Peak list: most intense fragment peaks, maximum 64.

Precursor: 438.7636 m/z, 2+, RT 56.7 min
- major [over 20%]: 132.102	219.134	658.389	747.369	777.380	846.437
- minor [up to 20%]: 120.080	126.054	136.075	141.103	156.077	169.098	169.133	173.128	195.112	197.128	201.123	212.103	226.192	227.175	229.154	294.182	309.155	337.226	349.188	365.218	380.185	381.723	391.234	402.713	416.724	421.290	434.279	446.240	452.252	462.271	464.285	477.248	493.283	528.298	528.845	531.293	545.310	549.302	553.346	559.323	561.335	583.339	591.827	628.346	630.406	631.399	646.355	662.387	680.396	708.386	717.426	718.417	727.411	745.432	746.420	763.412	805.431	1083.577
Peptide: VPPPPGISL
Conf.: secure
Other possibilities: none
PTMs: none | Chemical formula: C42H69N9O11 | Theoretical neutral mass: 875.5117 Da | Precursor mass error: +1.1 ppm | Matched intensity: 42% | Bond coverage: 6 of 8 | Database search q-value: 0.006
Peak annotations:
219.134 → y(2)
132.102 → y(1)
658.389 → b(7)
545.310 → b(6)
559.323 → int. PPPPGI
462.271 → int. PPPGI
365.218 → int. PPGI
549.302 → int. PPPGIS
169.133 → a(2)
197.128 → b(2)
680.396 → y(7)
745.432 → b(8)
201.123 → y(2)-H2O
349.188 → int. PPPG
583.339 → y(6)
452.252 → int. PPGIS
717.426 → a(8)
727.411 → b(8)-H2O
294.182 → b(3)
391.234 → b(4)
446.240 → int. PPPPG
662.387 → y(7)-H2O

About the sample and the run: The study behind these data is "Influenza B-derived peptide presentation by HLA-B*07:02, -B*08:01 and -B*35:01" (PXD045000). In terms of species, the sample is from Homo sapiens. Experimental condition: strain: C1R.B*07:02; material: B-lymphoblastoid cells; genotype: transfected with HLA-B*07:02; treatment: uninfected; extract: HLA class I peptides immunopurified with W6/32 antibody; fraction: pool 8. The peptides went into the measurement without being digested by a protease. For these measurements the instrument was Q Exactive.